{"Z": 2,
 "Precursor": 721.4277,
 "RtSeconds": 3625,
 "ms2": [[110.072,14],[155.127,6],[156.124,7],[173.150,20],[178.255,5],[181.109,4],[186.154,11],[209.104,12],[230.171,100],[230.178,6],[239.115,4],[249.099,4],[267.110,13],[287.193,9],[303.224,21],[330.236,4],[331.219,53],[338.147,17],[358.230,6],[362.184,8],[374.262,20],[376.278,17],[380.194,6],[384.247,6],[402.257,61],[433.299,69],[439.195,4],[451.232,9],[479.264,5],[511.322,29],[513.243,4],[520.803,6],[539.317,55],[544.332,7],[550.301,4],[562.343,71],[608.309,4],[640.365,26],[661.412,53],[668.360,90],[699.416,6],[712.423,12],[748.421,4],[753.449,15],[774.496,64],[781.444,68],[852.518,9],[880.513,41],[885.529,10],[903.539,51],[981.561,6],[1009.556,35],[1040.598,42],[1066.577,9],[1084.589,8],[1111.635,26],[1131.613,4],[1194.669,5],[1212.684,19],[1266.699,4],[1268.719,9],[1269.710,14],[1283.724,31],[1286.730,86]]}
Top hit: [+229.1629]-TAHELVEGK[+229.1629] (confidence 99%)
Modified residues: a TMT 6/10/11-plex tag on the N-terminus and a TMT 6/10/11-plex tag on K9
Explained intensity: 81%
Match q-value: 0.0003
Protein match: Carbon monoxide dehydrogenase (Dhaf_2798, B8FXA3)
Observed mass: 1440.841 Da
Assigned peaks: 110.072 [immonium H], 181.109 [int. AH-CO], 209.104 [int. AH], 230.171 [cleaved tag], 239.115 [int. HE-CO], 249.099 [int. HE-H2O], 267.110 [int. HE], 303.224 [a1], 331.219 [b1], 338.147 [int. AHE], 362.184 [int. HEL-H2O], 374.262 [a2], 376.278 [y1], 380.194 [int. HEL], 384.247 [b2-H2O], 402.257 [b2], 433.299 [y2], 451.232 [int. AHEL], 479.264 [int. HELV], 511.322 [a3], 520.803 [y7 2+], 539.317 [b3], 544.332 [y3-H2O], 562.343 [y3], 640.365 [a4], 661.412 [y4], 668.360 [b4], 712.423 [parent-H2O 2+], 753.449 [a5], 774.496 [y5], 781.444 [b5], 852.518 [a6], 880.513 [b6], 885.529 [y6-H2O], 903.539 [y6], 981.561 [a7], 1009.556 [b7], 1040.598 [y7], 1066.577 [b8], 1111.635 [y8]

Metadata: The biological source of the sample is Desulfitobacterium hafniense DCB-2. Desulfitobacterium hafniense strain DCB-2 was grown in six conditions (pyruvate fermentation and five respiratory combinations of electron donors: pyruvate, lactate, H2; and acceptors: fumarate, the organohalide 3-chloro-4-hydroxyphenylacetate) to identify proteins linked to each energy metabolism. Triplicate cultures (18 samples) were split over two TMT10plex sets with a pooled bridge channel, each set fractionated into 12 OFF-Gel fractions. Sample details: strain: DCB-2; material: cells; extract: OFF-Gel peptide fraction; fraction: 05. Proteins were subjected to digestion with trypsin. MS2 spectra: HCD, acquired on Orbitrap Fusion Lumos.